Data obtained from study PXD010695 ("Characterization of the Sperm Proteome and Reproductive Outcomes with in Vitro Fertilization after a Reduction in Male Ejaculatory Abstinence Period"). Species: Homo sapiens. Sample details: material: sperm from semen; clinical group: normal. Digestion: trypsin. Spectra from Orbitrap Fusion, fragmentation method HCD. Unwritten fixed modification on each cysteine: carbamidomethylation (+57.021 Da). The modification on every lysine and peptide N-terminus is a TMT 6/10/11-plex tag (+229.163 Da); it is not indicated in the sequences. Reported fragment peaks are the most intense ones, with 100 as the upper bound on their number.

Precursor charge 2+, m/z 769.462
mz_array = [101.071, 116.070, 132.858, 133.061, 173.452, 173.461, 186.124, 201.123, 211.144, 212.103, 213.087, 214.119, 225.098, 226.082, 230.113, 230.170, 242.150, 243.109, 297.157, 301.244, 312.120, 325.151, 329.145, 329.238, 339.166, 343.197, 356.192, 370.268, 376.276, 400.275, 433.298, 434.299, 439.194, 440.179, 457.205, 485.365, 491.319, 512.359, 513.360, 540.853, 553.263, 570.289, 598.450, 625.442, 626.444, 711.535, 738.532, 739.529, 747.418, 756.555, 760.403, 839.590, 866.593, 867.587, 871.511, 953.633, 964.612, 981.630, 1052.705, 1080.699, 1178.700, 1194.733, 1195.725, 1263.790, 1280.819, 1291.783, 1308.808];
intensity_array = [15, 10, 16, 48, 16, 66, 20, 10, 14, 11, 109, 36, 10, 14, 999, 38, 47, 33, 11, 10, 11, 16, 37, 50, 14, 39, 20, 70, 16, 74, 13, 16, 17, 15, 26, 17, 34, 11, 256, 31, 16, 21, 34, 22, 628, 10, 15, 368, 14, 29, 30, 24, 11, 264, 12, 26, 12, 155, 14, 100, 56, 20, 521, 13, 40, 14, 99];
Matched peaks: y1 +N (133.061) | y2 +P (230.113) | y3 +L (343.197) | b1 +V (329.238) | b2 +A (400.275) | b3 +L (513.360) | b4 +I (626.444) | b5 +L (739.529) | b6 +Q (867.587) | b7 +N (981.630) | b8 +V (1080.699) | b9 +D (1195.725) | b10 +L (1308.808) | y2-H2O (212.103) | y2-NH3 (213.087) | b7-NH3 (964.612) | b9-NH3 (1178.700) | b10-NH3 (1291.783) | a1 (301.244) | a3 (485.365) | a4 (598.450) | a5 (711.535) | a6 (839.590) | a7 (953.633) | a8 (1052.705) | a10 (1280.819) | internal-NV-CO (186.124) | internal-LP (211.144) | internal-NV (214.119) | internal-LQ (242.150) | internal-QN (243.109) | internal-NVD (329.145) | internal-LQN (356.192) | internal-QNVD (457.205) | imm(Q) (101.071) | cleaved tag (230.170)
Top candidate: VALILQNVDLPN
Chance of being right: 99%
Mods: only the fixed ones
Monoisotopic mass: 1536.9078 Da
Intensity explained: 87%
Protein match: 1,4-alpha-glucan-branching enzyme (GBE1, Q04446)
Protein's organism: Homo sapiens
Observed mass: 1536.909 Da